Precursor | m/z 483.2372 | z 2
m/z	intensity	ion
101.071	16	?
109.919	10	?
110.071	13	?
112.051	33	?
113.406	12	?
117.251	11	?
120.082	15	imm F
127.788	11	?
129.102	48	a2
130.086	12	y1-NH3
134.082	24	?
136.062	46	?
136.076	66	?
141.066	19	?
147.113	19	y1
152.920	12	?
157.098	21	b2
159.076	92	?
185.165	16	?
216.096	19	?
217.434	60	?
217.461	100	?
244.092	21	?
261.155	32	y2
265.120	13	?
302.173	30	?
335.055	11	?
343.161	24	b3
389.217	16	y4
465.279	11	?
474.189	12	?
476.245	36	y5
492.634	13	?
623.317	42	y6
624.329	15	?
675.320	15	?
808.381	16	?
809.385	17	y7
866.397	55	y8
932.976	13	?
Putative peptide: VGE(cam)FSGANK
Certainty: good, 85%
Also possible: something unlisted [speculative, 15%]
Modified residues: carbamidomethylation on E3
Theoretical neutral mass: 964.4614 Da
Intensity explained: 32%
Bond coverage: 7 of 8
Protein match: Thioredoxin (TXN, P10599)
Location: 86-94
Protein's organism: Homo sapiens
Measured neutral mass: 964.460 Da

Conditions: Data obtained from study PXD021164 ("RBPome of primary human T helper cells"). The sample derives from Homo sapiens. Sample conditions: material: CD4+ T helper cells (TH0 culture); treatment: no UV crosslinking; extract: oligo-dT RNA interactome capture eluate, RNase treated. Proteins were subjected to digestion with trypsin. The instrument in this experiment was Q Exactive HF; ions were fragmented by HCD.